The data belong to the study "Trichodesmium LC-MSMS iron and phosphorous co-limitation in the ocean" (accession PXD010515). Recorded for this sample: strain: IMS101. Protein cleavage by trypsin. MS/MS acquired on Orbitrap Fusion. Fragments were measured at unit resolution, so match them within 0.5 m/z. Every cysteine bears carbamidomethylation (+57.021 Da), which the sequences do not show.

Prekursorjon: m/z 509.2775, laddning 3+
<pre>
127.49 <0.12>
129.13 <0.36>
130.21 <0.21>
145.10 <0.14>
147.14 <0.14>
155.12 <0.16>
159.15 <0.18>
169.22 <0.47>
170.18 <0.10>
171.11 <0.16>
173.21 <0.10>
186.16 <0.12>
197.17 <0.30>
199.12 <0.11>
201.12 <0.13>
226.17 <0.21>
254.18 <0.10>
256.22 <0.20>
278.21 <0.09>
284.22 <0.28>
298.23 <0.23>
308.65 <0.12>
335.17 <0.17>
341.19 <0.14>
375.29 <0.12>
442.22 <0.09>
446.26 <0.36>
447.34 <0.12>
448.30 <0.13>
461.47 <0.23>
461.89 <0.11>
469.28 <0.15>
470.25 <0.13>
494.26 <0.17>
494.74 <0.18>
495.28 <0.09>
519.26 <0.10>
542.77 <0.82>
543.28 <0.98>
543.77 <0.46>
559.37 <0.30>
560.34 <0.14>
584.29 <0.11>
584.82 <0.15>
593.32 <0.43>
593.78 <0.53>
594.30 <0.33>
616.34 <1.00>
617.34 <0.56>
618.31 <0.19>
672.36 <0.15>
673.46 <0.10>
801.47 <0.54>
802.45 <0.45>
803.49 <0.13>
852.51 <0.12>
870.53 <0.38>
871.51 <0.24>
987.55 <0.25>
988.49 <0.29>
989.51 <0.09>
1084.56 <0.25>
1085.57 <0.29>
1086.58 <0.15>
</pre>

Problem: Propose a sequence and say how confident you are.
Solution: SGPVTPWGKPALGMK
Probability: 0.99

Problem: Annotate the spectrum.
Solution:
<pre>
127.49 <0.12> [?]
129.13 <0.36> [y(1)-H2O]
130.21 <0.21> [?]
145.10 <0.14> [b(2)]
147.14 <0.14> [y(1)]
155.12 <0.16> [?]
159.15 <0.18> [imm W]
169.22 <0.47> [?]
170.18 <0.10> [?]
171.11 <0.16> [?]
173.21 <0.10> [?]
186.16 <0.12> [?]
197.17 <0.30> [?]
199.12 <0.11> [?]
201.12 <0.13> [?]
226.17 <0.21> [?]
254.18 <0.10> [?]
256.22 <0.20> [?]
278.21 <0.09> [y(2)]
284.22 <0.28> [?]
298.23 <0.23> [?]
308.65 <0.12> [y(6)++]
335.17 <0.17> [y(3)]
341.19 <0.14> [b(4)]
375.29 <0.12> [?]
442.22 <0.09> [b(5)]
446.26 <0.36> [?]
447.34 <0.12> [?]
448.30 <0.13> [y(4)]
461.47 <0.23> [y(13)+++]
461.89 <0.11> [?]
469.28 <0.15> [?]
470.25 <0.13> [?]
494.26 <0.17> [?]
494.74 <0.18> [y(9)++]
495.28 <0.09> [?]
519.26 <0.10> [y(5)]
542.77 <0.82> [?]
543.28 <0.98> [y(10)++]
543.77 <0.46> [?]
559.37 <0.30> [?]
560.34 <0.14> [?]
584.29 <0.11> [?]
584.82 <0.15> [?]
593.32 <0.43> [?]
593.78 <0.53> [y(11)++]
594.30 <0.33> [?]
616.34 <1.00> [y(6)]
617.34 <0.56> [?]
618.31 <0.19> [?]
672.36 <0.15> [?]
673.46 <0.10> [?]
801.47 <0.54> [y(8)]
802.45 <0.45> [?]
803.49 <0.13> [?]
852.51 <0.12> [?]
870.53 <0.38> [?]
871.51 <0.24> [?]
987.55 <0.25> [y(9)]
988.49 <0.29> [?]
989.51 <0.09> [?]
1084.56 <0.25> [y(10)]
1085.57 <0.29> [?]
1086.58 <0.15> [?]
</pre>

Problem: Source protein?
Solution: Large ribosomal subunit protein uL2 (rplB, Q110B0), residues 244 to 258.